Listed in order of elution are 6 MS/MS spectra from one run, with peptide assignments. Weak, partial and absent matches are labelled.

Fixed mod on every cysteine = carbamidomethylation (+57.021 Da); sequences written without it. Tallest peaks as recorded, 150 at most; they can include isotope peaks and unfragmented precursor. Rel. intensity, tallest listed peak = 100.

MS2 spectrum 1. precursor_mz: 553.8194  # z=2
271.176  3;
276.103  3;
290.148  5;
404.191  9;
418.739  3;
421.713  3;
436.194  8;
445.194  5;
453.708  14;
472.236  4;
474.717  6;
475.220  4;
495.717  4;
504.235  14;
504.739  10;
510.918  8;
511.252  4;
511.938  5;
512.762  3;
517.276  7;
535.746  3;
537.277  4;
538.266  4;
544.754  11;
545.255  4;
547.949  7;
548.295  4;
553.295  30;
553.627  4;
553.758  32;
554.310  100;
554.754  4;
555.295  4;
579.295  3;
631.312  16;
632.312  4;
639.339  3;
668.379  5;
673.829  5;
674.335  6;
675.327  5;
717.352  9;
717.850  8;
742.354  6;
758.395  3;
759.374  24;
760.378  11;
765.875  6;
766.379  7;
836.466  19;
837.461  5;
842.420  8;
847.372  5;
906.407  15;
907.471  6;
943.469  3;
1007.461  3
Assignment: AKAPAPAPEVR [60%]
Neutral mass: 1105.624 Da
What each peak is:
668.379: y6
836.466: y8
418.739: y8^2
271.176: b3
Likely co-fragmented peptide: VTM[Oxidation]QNLNDR [z=2] - y2 290.148, y3 404.191, y4 517.276, y5 631.312, y6 759.374, y7 906.407, y8 1007.461

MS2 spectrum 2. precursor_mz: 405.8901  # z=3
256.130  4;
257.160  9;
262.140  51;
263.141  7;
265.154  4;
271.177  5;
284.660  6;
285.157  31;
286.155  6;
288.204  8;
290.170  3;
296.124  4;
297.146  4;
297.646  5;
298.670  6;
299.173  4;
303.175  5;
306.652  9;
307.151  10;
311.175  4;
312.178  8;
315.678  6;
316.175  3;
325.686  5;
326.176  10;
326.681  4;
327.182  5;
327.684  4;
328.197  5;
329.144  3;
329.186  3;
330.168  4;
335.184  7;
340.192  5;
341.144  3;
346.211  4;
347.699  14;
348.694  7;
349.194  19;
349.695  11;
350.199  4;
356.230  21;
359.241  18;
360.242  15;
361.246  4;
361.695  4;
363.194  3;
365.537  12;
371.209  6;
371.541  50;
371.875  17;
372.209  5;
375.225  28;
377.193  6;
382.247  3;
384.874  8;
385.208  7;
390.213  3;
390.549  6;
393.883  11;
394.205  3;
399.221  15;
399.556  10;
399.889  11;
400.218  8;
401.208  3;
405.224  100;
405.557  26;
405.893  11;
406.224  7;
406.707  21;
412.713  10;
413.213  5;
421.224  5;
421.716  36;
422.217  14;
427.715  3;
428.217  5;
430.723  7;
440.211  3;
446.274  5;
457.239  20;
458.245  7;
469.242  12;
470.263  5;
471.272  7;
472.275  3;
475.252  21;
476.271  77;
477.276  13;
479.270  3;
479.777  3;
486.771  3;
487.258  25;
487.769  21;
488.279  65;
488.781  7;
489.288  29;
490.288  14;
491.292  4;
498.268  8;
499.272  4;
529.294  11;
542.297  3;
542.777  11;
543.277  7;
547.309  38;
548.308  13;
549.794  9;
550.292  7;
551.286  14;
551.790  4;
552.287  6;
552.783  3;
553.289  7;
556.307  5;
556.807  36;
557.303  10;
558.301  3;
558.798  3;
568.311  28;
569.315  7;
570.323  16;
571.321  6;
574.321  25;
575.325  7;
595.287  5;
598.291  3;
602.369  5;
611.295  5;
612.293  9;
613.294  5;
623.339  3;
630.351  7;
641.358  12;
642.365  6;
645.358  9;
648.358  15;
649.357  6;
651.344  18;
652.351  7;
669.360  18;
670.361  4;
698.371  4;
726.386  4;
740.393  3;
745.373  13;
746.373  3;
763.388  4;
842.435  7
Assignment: VKGAPDTATLDK [99%]
Modifications: none
Share of listed intensity explained: 38%
Neutral mass: 1214.648 Da
Residues whose order the peaks leave open: G3-A4, D11-K12
What each peak is:
262.140: y2
375.225: y3
476.271: y4
547.309: y5
648.358: y6
763.388: y7
430.723: y8^2
330.168: y10^3
558.798: y11^2
356.230: b4
568.311: b6
284.660: b6^2
669.360: b7
335.184: b7^2
740.393: b8
421.224: b9^2
529.294: y5-H2O
265.154: y5-H2O^2
630.351: y6-H2O
315.678: y6-H2O^2
316.175: y6-NH3^2
745.373: y7-H2O
842.435: y8-H2O
421.716: y8-H2O^2
457.239: y9-H2O^2
549.794: y11-H2O^2
551.286: b6-NH3
651.344: b7-H2O
326.176: b7-H2O^2
361.695: b8-H2O^2
412.713: b9-NH3^2
399.889: prec-H2O^3
400.218: prec-NH3^3
405.893: prec^3
257.160: internal KGA
341.144: internal GAPD
263.141: y2 M+1
326.681: b7-H2O^2 M+1
406.224: prec^3 M+1
413.213: b9-NH3^2 M+1
422.217: y8-H2O^2 M+1
477.276: y4 M+1
548.308: y5 M+1
550.292: y11-H2O^2 M+1
552.287: b6-NH3 M+1
569.315: b6 M+1
649.357: y6 M+1
652.351: b7-H2O M+1
670.361: b7 M+1
746.373: y7-H2O M+1

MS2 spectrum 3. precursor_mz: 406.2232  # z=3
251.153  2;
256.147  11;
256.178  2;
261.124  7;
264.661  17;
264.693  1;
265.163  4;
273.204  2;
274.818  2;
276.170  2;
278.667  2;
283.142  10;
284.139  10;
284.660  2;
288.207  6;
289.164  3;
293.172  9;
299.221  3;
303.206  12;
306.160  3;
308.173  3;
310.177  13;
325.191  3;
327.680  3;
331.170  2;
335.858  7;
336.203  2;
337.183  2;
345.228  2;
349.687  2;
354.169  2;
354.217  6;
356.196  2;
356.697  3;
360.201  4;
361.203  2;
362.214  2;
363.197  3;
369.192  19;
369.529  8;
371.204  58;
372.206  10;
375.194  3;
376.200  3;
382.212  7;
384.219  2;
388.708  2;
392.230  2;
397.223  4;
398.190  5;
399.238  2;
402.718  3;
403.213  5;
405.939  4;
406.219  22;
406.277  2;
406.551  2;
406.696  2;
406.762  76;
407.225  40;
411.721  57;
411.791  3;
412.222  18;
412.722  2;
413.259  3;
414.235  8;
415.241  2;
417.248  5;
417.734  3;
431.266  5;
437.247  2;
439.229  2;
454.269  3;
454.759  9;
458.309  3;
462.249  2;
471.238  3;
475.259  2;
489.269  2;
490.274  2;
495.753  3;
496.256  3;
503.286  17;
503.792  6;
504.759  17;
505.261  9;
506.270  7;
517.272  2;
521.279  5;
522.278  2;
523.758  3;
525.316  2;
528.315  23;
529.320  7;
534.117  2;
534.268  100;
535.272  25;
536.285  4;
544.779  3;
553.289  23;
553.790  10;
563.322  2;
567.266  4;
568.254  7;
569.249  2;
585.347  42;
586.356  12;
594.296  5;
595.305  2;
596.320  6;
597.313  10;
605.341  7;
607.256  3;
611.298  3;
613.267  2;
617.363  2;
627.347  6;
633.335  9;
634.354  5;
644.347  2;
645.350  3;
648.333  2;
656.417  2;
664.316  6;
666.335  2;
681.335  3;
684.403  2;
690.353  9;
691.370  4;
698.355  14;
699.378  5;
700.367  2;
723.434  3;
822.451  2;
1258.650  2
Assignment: LGFLPGDLQEK [60%]
Neutral mass: 1215.648 Da
What each peak is:
431.266: b4
528.315: b5
585.347: b6
700.367: b7
413.259: b4-H2O
529.320: b5 M+1

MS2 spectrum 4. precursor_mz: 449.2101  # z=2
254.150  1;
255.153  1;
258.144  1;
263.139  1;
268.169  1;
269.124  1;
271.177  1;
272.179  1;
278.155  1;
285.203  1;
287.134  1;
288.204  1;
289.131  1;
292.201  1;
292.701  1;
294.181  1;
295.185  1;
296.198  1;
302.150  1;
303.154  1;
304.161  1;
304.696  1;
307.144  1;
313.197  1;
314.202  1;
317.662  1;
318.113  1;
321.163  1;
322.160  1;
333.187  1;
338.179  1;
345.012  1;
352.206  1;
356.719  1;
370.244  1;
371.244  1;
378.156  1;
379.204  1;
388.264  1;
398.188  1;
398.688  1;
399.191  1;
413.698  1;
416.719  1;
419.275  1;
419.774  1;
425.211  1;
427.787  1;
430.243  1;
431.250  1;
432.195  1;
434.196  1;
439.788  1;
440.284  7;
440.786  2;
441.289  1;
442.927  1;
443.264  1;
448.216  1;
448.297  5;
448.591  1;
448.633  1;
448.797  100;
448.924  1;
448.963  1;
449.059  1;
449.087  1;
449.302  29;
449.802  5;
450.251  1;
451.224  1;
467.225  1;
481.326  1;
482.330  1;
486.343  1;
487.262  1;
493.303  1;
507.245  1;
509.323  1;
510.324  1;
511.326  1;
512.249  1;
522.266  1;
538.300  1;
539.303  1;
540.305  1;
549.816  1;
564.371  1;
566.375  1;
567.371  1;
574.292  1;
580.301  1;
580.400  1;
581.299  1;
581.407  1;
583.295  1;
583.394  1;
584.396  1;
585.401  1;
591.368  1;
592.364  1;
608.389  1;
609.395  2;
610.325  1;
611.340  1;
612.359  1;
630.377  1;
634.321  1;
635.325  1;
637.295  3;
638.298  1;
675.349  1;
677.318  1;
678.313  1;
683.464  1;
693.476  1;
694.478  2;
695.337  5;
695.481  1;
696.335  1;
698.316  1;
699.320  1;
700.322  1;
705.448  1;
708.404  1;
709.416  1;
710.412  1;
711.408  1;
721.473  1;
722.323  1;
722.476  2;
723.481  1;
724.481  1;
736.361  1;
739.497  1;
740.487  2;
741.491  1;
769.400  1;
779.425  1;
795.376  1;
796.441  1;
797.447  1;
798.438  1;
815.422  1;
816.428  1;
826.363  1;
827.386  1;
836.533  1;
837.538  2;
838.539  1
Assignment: AMDLYER [90%]
Modifications: none
Share of listed intensity explained: 4%
Neutral mass: 896.406 Da
Residues whose order the peaks leave open: A1-M2, E6-R7
What each peak is:
304.161: y2
467.225: y3
695.337: y5
318.113: b3
287.134: y2-NH3
677.318: y5-H2O
696.335: y5 M+1
Likely co-fragmented peptide: RGVPVVLR [z=2] - y2 288.204, b3 313.197, y4 486.343, b5 509.323, y5 583.394, b6 608.389, b7 721.473

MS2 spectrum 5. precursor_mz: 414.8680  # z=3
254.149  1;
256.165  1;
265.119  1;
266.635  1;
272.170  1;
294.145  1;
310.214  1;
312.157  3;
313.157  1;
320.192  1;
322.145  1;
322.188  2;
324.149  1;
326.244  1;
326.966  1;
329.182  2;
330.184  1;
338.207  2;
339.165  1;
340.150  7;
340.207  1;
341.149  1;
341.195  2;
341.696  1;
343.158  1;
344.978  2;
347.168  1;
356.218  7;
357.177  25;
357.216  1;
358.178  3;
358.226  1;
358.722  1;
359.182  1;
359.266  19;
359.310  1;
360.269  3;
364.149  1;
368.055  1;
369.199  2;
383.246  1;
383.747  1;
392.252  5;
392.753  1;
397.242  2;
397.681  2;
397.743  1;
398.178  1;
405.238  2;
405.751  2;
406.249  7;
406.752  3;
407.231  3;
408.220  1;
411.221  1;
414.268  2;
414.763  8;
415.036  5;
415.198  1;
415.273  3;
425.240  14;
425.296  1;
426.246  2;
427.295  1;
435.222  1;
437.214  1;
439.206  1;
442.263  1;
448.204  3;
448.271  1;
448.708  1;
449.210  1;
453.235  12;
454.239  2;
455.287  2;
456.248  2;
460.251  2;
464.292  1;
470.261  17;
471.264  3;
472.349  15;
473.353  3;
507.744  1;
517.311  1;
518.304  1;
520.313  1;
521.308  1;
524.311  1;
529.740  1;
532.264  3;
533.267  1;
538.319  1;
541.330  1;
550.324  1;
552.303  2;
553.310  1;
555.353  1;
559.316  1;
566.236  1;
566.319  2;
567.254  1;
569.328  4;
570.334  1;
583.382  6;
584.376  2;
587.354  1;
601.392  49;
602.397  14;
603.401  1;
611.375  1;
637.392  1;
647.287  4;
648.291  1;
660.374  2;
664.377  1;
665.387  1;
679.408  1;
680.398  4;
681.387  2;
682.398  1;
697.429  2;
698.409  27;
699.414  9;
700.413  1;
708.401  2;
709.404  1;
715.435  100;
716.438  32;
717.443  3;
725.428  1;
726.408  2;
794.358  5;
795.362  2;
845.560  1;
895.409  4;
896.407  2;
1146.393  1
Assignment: LAYTFDYHGR [90%]
Modifications: none
Share of listed intensity explained: 6%
Neutral mass: 1241.582 Da
Residues whose order the peaks leave open: L1-A2, H8-R10
What each peak is:
369.199: y3
532.264: y4
266.635: y4^2
647.287: y5
324.149: y5^2
794.358: y6
397.681: y6^2
895.409: y7
448.204: y7^2
529.740: y8^2
439.206: y7-H2O^2
320.192: a3
448.708: y7^2 M+1
449.210: y7^2 M+2
533.267: y4 M+1
648.291: y5 M+1
795.362: y6 M+1
896.407: y7 M+1
Likely co-fragmented peptide: IGEGLVELKLPHGEHGGHGK [z=5] - y3 341.195, b4 357.177, b5 470.261, b6 569.328

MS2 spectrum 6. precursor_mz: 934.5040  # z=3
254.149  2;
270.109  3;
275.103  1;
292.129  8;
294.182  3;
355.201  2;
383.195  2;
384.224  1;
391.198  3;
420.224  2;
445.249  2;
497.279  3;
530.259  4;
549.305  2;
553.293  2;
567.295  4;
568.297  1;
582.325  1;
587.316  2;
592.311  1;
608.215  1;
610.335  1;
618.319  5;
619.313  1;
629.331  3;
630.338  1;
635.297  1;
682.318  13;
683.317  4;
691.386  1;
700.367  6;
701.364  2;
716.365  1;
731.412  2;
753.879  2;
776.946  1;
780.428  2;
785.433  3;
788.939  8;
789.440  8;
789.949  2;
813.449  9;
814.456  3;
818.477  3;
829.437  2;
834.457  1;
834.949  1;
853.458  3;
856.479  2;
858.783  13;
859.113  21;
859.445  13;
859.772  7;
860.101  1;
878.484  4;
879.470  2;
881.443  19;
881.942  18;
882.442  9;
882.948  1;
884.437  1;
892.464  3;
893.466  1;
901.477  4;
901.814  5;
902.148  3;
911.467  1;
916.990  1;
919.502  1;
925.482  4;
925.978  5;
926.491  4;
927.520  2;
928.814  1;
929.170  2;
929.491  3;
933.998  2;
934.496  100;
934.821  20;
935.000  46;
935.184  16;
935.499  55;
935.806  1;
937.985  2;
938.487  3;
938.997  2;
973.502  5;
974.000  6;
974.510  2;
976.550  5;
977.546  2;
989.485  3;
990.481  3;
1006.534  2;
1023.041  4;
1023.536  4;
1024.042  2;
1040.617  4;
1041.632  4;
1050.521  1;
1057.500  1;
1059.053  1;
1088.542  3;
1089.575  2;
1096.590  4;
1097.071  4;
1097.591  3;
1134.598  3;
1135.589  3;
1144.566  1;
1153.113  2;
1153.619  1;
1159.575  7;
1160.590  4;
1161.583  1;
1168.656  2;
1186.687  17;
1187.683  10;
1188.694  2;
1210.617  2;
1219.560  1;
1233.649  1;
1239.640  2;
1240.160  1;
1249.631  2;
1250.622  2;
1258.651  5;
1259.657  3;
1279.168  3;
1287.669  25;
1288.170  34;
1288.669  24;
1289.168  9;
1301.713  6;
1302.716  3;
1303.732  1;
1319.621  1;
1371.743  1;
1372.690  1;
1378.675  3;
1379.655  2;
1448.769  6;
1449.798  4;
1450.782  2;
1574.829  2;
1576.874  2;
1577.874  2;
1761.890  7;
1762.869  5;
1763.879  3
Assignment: VKPGDLFVAIPGTKEDGAQFIGEAVSR [90%]
Modifications: none
Share of listed intensity explained: 37%
Neutral mass: 2800.490 Da
Residues whose order the peaks leave open: P3-G4, P11-T13, G17-A18, G22-R27
What each peak is:
618.319: y6
731.412: y7
878.484: y8
1006.534: y9
1134.598: y11
1249.631: y12
1378.675: y13
753.879: y14^2
1761.890: y17
881.443: y17^2
937.985: y18^2
973.502: y19^2
1023.041: y20^2
1096.590: y21^2
1153.113: y22^2
1210.617: y23^2
1287.669: y25^2
858.783: y25^3
901.477: y26^3
497.279: b5
856.479: b8
927.520: b9
1040.617: b10
776.946: b15^2
834.457: b16^2
989.485: y9-NH3
929.491: y18-NH3^2
1279.168: y25-NH3^2
928.814: prec-NH3^3
270.109: internal PGD
383.195: internal PGDL
384.224: internal PGTK
629.331: internal PGDLFV
630.338: internal PGDLFV M+1
859.113: y25^3 M+1
859.445: y25^3 M+2
881.942: y17^2 M+1
882.442: y17^2 M+2
882.948: y17^2 M+3
901.814: y26^3 M+1
902.148: y26^3 M+2
938.487: y18^2 M+1
974.000: y19^2 M+1
974.510: y19^2 M+2
990.481: y9-NH3 M+1
1023.536: y20^2 M+1
1024.042: y20^2 M+2
1153.619: y22^2 M+1
1288.170: y25^2 M+1
1288.669: y25^2 M+2
1289.168: y25^2 M+3
Likely co-fragmented peptide: YQKFDPIGTGPLGTVFK [z=2] - b2 292.129, y2 294.182, b3 420.224, b4 567.295, b5 682.318, y8 818.477, b7 892.464, y10 976.550, y12 1186.687, y13 1301.713, b15 1574.829, y15 1576.874

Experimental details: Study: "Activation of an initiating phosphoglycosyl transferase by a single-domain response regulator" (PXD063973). Species sampled: Myxococcus xanthus DK 1622. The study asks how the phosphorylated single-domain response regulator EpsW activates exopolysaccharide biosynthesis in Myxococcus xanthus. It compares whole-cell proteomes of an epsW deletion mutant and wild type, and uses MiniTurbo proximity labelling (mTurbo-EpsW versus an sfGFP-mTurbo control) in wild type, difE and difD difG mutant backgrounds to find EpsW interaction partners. Experimental condition: strain: DK1622 background; material: cells. Enzymatic digestion was performed using trypsin. Fragmentation: HCD; instrument: Orbitrap Exploris 480.